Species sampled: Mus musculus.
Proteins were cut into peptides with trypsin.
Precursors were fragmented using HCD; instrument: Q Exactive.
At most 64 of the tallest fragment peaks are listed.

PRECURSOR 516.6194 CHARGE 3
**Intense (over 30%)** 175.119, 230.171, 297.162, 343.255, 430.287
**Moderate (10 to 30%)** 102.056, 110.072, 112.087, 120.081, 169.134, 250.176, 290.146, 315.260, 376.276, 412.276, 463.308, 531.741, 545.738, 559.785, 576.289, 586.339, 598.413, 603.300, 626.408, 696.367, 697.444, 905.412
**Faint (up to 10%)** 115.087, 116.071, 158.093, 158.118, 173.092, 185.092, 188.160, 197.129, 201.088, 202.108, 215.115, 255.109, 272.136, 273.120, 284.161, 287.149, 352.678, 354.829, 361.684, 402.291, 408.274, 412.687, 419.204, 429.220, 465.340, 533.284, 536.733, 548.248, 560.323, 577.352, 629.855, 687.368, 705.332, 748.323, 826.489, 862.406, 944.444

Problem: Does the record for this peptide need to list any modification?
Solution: Yes. On the peptide: a TMT 6/10/11-plex tag on the N-terminus.

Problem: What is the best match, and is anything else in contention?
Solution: [+229.1629]-LSPVAEEFRDR
Probability correct: 99%

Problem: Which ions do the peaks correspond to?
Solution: imm(E) at 102.056, imm(R-NH3) at 112.087, imm(F) at 120.081, y1-NH3 at 158.093, internal PV-CO at 169.134, internal AE-CO at 173.092, y1 at 175.119, internal SP at 185.092, internal PV at 197.129, internal AE at 201.088, y3-NH3++ at 215.115, cleaved tag at 230.171, y2-H2O at 272.136, y2-NH3 at 273.120, internal SPV at 284.161, y2 at 290.146, y4++ at 297.162, a1 at 315.260, b1 at 343.255, y5-H2O++ at 352.678, y5++ at 361.684, a2 at 402.291, b2-H2O at 412.276, internal FRD at 419.204, y3-NH3 at 429.220, b2 at 430.287, internal EFRD at 548.248, y9++ at 559.785, y4-NH3 at 576.289, a4 at 598.413, y10++ at 603.300, b4 at 626.408, b9++ at 629.855, b10++ at 687.368, b5 at 697.444, y5-NH3 at 705.332, b6 at 826.489, y7-NH3 at 905.412

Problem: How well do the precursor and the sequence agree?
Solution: theoretical_mz=516.6175; error=+3.7 ppm.

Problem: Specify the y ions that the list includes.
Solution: y1, y2, y4, y5, y9 and y10.

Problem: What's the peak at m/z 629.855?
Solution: m/z 629.855 is labelled b9++, which refers to the first 9 residues (LSPVAEEFR), charge 2+.